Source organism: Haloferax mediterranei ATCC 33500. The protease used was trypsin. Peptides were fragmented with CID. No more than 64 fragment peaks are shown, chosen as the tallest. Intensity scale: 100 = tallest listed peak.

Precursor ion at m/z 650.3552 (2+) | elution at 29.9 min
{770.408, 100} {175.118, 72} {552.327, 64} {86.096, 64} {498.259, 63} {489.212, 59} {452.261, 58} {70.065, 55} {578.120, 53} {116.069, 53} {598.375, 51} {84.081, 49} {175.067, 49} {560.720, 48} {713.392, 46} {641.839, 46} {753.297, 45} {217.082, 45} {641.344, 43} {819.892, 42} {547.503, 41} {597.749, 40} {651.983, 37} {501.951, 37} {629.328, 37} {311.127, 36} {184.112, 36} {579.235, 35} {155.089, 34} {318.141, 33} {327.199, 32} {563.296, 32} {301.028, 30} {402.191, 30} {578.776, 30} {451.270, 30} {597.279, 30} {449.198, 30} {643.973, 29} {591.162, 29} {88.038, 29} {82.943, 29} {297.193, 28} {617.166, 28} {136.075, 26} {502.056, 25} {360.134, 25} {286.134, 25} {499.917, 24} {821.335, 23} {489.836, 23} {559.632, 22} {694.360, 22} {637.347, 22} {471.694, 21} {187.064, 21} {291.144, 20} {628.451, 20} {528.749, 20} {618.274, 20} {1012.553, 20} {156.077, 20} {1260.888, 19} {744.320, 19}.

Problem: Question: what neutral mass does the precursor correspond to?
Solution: The expression (m/z − 1.00728) × 2 evaluates to 1298.696 Da.

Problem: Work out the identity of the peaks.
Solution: y1 at 175.118; y5 at 598.375; y6 at 713.392; y7 at 770.408; y9 at 1012.553; b4 at 402.191; b11^2 at 563.296; y9-NH3^2 at 498.259; precursor-H2O^2 at 641.344; precursor-NH3^2 at 641.839; imm(P) at 70.065; imm(K-NH3) at 84.081; imm(L/I) at 86.096; imm(D) at 88.038

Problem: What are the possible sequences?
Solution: SSLNKGDNPIVR
Chance of being right: 99%

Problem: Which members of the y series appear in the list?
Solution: y1, y5, y6, y7 and y9.

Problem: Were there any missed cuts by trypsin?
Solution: Total missed: 1 (after K5).